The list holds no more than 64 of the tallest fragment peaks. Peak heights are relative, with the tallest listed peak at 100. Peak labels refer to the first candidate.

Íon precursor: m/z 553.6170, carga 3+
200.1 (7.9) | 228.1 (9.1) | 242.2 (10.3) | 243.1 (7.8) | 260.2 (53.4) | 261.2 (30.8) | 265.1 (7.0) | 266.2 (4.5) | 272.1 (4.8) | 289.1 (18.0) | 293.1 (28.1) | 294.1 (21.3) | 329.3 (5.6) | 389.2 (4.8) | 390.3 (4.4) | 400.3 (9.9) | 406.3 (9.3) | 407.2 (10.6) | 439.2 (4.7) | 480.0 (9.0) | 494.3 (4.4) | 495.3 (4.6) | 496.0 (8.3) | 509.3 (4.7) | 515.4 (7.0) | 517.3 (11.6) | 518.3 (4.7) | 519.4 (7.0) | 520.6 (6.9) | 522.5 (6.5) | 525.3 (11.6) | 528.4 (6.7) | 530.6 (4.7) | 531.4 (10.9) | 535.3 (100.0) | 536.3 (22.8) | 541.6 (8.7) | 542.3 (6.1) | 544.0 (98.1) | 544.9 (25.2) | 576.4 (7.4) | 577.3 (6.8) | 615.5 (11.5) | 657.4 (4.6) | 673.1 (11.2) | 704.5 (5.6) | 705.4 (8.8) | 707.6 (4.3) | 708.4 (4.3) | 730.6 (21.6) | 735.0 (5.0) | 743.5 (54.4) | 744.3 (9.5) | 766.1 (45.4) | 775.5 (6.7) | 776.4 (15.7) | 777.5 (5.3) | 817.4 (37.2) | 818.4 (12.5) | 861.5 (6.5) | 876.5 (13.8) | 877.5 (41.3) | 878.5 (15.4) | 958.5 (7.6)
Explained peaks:
y3 +PKR	400.3
y4 +K	528.4
y5 +E	657.4
y5(2+)	329.3
y8 +ATE	958.5
y8(2+)	480.0
y9(2+) +A	515.4
y11(2+) +AE	615.5
y12(2+) +D	673.1
y13(2+) +D	730.6
y14(2+) +A	766.1
b2 +KA	200.1
b14(3+)	496.0
Peptide call: KADDAEAATEEKPKR
Estimated confidence: 90%
Alternatives: -
Molecular formula: C68H115N21O27; Mass error: +1.2 ppm; Explained intensity: 16%

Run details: Sample conditions: medium: YCFA medium. Protease used: trypsin. Fragmented by CID. Fragments were measured at unit resolution, so match them within 0.5 m/z.